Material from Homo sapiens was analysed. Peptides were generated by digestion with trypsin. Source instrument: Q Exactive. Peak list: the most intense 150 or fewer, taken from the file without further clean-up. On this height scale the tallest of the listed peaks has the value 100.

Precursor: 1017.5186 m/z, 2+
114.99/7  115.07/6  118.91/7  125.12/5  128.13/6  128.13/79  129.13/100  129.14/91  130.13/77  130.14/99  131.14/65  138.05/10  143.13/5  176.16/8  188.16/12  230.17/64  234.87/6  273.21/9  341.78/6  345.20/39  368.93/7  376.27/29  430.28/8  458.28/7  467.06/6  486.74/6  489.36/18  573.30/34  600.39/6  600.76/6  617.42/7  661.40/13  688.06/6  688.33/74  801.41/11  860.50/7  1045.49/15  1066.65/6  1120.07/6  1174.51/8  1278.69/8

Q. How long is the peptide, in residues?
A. Length: 13 residues.

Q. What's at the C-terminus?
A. Lysine, written K.

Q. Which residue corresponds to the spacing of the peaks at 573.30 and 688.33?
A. A residue mass of 115.03, that of aspartate (D), matches the observed gap of 115.03.

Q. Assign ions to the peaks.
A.
376.27,y1
489.36,y2
617.42,y3
860.50,y5
345.20,b1
458.28,b2
573.30,b3
688.33,b4
801.41,b5
1045.49,b7
600.39,y3-NH3
430.28,a2
230.17,intact tag
128.13,reporter ion
128.13,reporter ion
129.13,reporter ion
129.14,reporter ion
130.13,reporter ion
130.14,reporter ion
131.14,reporter ion

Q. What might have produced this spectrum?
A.
1. (tmt)-DLDDIEDENEQLK(tmt), 99%

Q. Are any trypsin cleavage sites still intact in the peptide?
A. The peptide contains none.

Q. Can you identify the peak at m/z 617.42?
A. The ion at m/z 617.42 is y3, corresponding to the last 3 residues (QLK), charge 1+.